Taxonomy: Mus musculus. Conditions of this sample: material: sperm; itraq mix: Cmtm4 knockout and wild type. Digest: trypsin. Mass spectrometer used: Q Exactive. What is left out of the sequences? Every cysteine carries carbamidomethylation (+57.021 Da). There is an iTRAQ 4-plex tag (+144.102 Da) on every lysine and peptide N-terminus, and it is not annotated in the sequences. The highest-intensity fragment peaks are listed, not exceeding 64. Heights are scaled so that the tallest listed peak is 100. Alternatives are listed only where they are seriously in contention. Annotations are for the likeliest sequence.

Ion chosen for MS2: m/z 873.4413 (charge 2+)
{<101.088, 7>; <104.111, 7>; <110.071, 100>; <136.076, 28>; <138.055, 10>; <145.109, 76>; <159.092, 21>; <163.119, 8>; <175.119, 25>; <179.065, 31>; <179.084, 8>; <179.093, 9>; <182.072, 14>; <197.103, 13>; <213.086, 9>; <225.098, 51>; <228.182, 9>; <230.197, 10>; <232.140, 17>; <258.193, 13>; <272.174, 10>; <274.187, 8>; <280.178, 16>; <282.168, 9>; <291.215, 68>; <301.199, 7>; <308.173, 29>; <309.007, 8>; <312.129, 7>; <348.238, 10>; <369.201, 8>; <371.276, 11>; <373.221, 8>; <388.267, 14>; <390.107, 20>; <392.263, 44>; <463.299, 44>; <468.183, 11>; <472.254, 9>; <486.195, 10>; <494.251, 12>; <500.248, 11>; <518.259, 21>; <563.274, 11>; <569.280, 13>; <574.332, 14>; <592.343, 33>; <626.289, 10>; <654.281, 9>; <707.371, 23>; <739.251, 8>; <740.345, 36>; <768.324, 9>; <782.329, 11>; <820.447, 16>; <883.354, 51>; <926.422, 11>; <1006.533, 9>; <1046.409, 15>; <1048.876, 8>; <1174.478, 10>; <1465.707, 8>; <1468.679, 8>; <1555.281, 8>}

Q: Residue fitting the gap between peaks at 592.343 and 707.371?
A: It works out to 115.028, which fits aspartate (D) (residue mass 115.027).

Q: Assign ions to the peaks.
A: 291.215: y1, 392.263: y2, 463.299: y3, 592.343: y4, 707.371: y5, 820.447: y6, 1006.533: y7, 282.168: b1, 369.201: b2, 569.280: b4, 740.345: b6, 926.422: b7, 274.187: y1-NH3, 574.332: y4-H2O, 110.071: Imm-H, 159.092: Imm-W, 145.109: tag ion

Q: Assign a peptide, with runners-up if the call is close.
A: {"HSAEGNWIDEATK": "99%"}

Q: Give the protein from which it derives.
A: Dynein axonemal light chain 1 (Dnal1, Q05A62), residues 156 to 168.